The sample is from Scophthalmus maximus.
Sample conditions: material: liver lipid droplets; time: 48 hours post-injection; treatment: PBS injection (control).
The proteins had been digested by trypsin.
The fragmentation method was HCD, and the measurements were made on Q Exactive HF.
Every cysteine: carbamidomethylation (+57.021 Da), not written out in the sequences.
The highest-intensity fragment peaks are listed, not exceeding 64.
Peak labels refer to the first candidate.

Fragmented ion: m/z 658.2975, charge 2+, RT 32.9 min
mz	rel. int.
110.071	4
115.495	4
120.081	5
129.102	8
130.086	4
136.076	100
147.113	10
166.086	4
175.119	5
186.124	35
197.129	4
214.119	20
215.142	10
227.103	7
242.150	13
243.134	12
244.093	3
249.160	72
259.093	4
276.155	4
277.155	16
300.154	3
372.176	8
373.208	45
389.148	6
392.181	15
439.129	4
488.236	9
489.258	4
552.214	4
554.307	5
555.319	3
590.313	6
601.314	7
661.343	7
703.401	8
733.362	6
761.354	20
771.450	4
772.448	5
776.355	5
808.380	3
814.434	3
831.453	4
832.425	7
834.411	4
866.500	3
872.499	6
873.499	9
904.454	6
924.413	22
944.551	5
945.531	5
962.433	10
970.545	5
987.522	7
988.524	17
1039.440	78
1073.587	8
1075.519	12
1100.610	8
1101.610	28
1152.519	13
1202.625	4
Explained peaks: 147.113 (y1), 276.155 (y2), 373.208 (y3), 488.236 (y4), 601.314 (y5), 761.354 (y6), 924.413 (y7), 1039.440 (y8), 1152.519 (y9), 277.155 (b2), 392.181 (b3), 129.102 (y1-H2O), 130.086 (y1-NH3), 372.176 (y6-H2O^2), 249.160 (a2), 227.103 (int PE), 389.148 (int CLD), 439.129 (int DYC), 552.214 (int LDYC), 136.076 (Imm-Y)
Top candidate: YLDYCLDPEK, 0.99
PTMs: only the fixed ones
Formula: C59H86N12O20S
Precursor error: +0.2 ppm
Matched intensity: 57%
Bonds covered: 9 of 9
Likely co-fragmented peptide: IEELQLTVNEK, charge 2, m/z 658.36; its peaks: 243.134 (b2), 590.313 (y5), 703.401 (y6), 831.453 (y7), 1073.587 (y9), 1202.625 (y10)